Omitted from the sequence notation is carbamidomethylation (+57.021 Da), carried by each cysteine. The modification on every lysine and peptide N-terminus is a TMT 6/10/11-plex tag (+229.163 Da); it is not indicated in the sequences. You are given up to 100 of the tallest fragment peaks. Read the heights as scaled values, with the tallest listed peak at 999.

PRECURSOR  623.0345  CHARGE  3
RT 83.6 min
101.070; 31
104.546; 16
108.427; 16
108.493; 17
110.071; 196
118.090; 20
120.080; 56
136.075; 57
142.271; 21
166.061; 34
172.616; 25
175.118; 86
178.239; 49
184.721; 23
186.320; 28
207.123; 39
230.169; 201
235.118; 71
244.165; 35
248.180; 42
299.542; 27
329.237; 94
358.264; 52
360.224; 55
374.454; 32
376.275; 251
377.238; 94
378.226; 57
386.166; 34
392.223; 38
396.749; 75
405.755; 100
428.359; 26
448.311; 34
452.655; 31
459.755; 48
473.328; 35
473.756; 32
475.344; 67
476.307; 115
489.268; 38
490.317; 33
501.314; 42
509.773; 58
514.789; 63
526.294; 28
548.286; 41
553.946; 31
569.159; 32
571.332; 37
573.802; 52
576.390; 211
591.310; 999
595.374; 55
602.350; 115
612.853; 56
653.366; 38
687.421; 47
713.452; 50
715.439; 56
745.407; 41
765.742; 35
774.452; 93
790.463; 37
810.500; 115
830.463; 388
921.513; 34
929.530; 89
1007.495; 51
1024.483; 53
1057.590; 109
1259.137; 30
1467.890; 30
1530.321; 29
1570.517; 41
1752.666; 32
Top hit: VCLLDVQPHTVK (confident, 99%)
PTMs: only the fixed ones | Monoisotopic mass: 1866.0803 Da | Mass error: +0.7 ppm | Bonds covered: 11 of 11 | Protein match: MAGUK p55 subfamily member 7 (MPP7, A0ABI7Y4E1) | Protein positions: 488-499 | Species: Felis catus | Neutral mass: 1866.082 Da | Order not shown by the fragments: none
Peak labels: 101.07 = imm(Q); 110.07 = imm(H); 230.17 = intact tag; 329.24 = b1; 358.26 = y1-H2O; 376.28 = y1; 396.75 = y5-H2O 2+; 405.76 = y5 2+; 475.34 = y2; 489.27 = b2; 576.39 = y3; 602.35 = b3; 713.45 = y4; 715.44 = b4; 810.50 = y5; 830.46 = b5; 929.53 = b6; 1057.59 = b7

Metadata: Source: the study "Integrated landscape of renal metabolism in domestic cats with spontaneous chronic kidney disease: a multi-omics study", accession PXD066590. Sample species: Felis catus. Experimental condition: material: kidney medulla. Proteolysis was carried out with trypsin. The experiment used Orbitrap Fusion Lumos as its mass spectrometer.